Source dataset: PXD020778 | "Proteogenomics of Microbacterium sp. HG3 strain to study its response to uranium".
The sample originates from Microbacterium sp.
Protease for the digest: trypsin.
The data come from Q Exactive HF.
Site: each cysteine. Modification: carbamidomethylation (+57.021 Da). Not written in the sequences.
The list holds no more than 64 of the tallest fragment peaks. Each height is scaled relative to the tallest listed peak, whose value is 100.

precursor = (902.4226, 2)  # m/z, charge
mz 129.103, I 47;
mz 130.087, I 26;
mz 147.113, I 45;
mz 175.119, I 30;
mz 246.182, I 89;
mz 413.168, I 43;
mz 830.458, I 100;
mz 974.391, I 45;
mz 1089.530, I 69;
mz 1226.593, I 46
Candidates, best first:
* DDVTFHSGDPLTSADVK, 90%
Modified residues: none; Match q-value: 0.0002; Precursor neutral mass: 1802.831 Da; Order not shown by the fragments: D1-F5, S7-D9, P10-D15
Annotation: y1-H2O 129.103, y1-NH3 130.087, y1 147.113, y2 246.182, b4-H2O 413.168, y8 830.458, b9 974.391, y11 1089.530, y12 1226.593